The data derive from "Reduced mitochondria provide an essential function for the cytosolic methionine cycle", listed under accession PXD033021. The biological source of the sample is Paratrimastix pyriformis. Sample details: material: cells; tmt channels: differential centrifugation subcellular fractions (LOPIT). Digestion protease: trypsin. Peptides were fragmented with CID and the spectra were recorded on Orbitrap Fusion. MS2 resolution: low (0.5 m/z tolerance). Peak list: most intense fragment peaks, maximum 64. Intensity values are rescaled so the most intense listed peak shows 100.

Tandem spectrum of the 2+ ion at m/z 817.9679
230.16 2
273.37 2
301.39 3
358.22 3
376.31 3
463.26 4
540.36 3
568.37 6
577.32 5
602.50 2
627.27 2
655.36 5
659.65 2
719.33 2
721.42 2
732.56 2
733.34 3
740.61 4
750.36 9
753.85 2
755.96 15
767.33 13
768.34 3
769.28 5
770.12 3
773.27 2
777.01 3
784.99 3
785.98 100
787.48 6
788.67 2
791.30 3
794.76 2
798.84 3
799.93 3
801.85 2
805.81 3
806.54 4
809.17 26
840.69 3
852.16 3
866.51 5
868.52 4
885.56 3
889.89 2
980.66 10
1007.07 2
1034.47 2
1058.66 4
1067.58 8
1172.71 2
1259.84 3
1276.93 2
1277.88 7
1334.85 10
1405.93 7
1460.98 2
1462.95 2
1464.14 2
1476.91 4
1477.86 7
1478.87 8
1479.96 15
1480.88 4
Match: (tmt)-AGPLSNVW(kyn)NSK(tmt) (90%)
Mass error: +1.2 ppm | Explained intensity: 36% | Protein match: dihydropyrimidine dehydrogenase (NADP(+)) (PAPYR_2780, A0ABQ8UP25) | Taxon: Paratrimastix pyriformis | Order not shown by the fragments: P3-L4
Fragment ions: 273.37 (a1) | 301.39 (b1) | 376.31 (y1) | 463.26 (y2) | 540.36 (a4) | 568.37 (b4) | 577.32 (y3) | 655.36 (b5) | 750.36 (y4-NH3) | 767.33 (y4) | 768.34 (y4 M+1) | 769.28 (b6) | 770.12 (b6 M+1) | 809.17 (precursor-H2O^2) | 866.51 (y5) | 868.52 (b7) | 980.66 (y6) | 1058.66 (b8) | 1067.58 (y7) | 1172.71 (b9) | 1277.88 (y9) | 1334.85 (y10)